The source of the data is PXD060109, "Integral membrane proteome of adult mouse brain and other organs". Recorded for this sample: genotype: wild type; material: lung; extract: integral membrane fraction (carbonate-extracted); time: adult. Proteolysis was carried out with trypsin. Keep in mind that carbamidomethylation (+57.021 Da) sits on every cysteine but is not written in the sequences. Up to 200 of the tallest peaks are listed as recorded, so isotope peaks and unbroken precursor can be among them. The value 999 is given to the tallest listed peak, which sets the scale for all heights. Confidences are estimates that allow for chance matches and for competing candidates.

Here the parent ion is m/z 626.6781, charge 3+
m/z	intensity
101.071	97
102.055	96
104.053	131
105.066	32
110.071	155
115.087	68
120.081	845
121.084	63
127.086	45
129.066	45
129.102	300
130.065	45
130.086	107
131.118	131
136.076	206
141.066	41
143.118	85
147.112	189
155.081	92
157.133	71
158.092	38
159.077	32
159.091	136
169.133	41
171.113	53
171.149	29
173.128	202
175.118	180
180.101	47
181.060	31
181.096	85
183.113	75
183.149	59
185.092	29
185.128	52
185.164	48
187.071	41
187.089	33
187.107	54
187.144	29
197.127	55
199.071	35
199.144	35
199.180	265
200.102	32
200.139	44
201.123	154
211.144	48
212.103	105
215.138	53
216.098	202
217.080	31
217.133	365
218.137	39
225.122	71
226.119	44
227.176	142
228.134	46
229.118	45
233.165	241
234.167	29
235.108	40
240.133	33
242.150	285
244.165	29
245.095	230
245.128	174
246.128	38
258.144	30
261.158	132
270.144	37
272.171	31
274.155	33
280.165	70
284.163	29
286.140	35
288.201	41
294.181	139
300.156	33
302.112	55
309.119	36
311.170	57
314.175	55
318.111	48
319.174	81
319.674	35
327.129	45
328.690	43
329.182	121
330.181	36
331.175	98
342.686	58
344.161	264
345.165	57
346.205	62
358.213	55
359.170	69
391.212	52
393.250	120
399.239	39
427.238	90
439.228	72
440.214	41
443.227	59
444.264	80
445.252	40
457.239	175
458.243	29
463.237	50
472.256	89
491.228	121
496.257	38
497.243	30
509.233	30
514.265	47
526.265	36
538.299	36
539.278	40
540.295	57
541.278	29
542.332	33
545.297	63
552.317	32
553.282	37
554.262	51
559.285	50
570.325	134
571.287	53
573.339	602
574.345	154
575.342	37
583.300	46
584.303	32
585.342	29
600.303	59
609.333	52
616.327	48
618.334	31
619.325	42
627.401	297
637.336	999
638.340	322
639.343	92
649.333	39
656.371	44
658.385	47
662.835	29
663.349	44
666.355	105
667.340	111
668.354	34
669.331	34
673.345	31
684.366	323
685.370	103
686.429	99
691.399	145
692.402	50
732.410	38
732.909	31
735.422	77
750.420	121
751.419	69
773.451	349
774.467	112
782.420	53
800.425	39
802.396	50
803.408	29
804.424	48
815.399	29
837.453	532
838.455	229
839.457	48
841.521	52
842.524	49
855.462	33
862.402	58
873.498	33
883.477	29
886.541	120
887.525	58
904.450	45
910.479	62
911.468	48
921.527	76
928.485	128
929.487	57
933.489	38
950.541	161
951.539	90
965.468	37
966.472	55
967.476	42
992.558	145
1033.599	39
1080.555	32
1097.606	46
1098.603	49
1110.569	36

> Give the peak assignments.
637.336 [y5]; 120.081 [imm F]; 573.339 [y5-CH4SO]; 837.453 [y7]; 773.451 [y7-CH4SO]; 684.366 [b7]; 638.340 [y5 13C]; 129.102 [y1-H2O]; 242.150 [b2]; 344.161 [int(PM[+15.9949]V)]; 838.455 [y7 13C]; 147.112 [y1]; 457.239 [b4]; 950.541 [y8]; 574.345 [y5-CH4SO 13C]; 294.181 [y2]; 570.325 [b5]; 104.053 [imm M]; 928.485 [b9]; 750.420 [y6]; 329.182 [b3]; 491.228 [int(PM[+15.9949]VF)]; 393.250 [y3]; 886.541 [y8-CH4SO]; 667.340 [b7-NH3]; 130.086 [y1-NH3]; 666.355 [b7-H2O]; 212.103 [int(GGP)]; 685.370 [b7 13C]; 101.071 [imm Q]; 639.343 [y5 13C2]; 951.539 [y8 13C]; 319.174 [y5 2+]; 439.228 [b4-H2O]; 225.122 [b2-NH3]; 359.170 [int(GGPF)]; 751.419 [y6 13C]; 121.084 [imm F 13C]; 910.479 [b9-H2O]; 929.487 [b9 13C]; 540.295 [y9-H2O 2+]; 345.165 [int(PM[+15.9949]V) 13C]; 311.170 [b3-H2O]; 197.127 [y3 2+]; 358.213 [int(PFL)]; 609.333 [b6-H2O]; 1098.603 [y9 13C]; 839.457 [y7 13C2]; 911.468 [b9-NH3]; 228.134 [int(IGG)]; 1097.606 [y9]; 656.371 [a7]; 440.214 [b4-NH3]; 319.674 [y5 2+ 13C]; 542.332 [a5]; 552.317 [b5-H2O]; 458.243 [b4 13C]

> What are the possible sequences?
IQSQIGGPFLSLPM[+15.9949]VFK (99%)

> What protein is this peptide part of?
Mitochondrial nicotinamide adenine dinucleotide transporter SLC25A51 (Slc25a51, Q5HZI9), residues 240 to 256.

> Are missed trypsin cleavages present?
Zero.

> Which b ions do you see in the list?
b2, b3, b4, b5, b7 and b9.